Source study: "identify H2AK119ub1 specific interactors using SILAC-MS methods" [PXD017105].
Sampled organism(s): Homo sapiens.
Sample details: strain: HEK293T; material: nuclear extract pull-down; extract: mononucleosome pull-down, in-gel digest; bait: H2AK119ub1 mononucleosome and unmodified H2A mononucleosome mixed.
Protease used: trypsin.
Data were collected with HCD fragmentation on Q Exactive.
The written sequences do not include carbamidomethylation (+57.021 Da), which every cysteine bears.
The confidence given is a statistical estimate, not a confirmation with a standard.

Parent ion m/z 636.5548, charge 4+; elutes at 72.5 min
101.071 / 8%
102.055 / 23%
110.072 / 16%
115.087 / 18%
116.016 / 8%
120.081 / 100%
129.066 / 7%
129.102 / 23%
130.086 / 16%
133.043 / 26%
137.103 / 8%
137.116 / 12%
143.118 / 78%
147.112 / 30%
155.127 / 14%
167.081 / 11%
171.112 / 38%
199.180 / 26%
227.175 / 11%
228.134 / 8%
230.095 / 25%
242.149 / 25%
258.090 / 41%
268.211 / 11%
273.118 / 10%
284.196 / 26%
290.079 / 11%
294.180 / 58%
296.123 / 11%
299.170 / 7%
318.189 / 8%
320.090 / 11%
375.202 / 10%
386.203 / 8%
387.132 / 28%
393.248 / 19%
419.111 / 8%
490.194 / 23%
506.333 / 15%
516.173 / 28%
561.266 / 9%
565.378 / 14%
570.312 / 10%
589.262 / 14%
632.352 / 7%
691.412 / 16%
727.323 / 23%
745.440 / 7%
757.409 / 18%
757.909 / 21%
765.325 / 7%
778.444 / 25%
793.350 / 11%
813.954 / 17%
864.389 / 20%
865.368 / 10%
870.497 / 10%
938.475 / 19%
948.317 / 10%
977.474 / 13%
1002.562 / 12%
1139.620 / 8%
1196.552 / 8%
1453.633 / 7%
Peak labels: 147.112 y1, 294.180 y2, 393.248 y3, 506.333 y4, 691.412 y6, 778.444 y7, 938.475 y8, 1196.552 y10, 1453.633 y12, 727.323 y12²⁺, 171.112 b2, 490.194 b5, 589.262 b6, 793.350 b8, 864.389 b9, 977.474 b10, 129.102 y1-H2O, 130.086 y1-NH3, 143.118 a2, 561.266 a6, 129.066 GA internal, 199.180 LL-CO internal, 227.175 LL internal, 230.095 PC-CO internal, 242.149 QL internal, 258.090 PC internal, 273.118 SGQ internal, 290.079 CE internal, 299.170 GQL internal, 320.090 DGM(+15.99) internal, 375.202 VFGA internal, 386.203 SGQL internal, 387.132 PCE internal, 516.173 PCEE internal, 101.071 imm(Q), 102.055 imm(E), 120.081 imm(F), 133.043 imm(C(cam))
Plausible peptides:
1. VADGM(+15.99)VFGALLPCEECSGQLVFK, secure
Modified residues: oxidation on M5
Theoretical neutral mass: 2542.1906 Da
Explained intensity: 74%
Bonds covered: 15 of 22
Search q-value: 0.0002
Organism: Homo sapiens
Measured neutral mass: 2542.190 Da
Order taken from the database: V1-A2, D3-M5, F7-G8, P12-C13, G18-Q19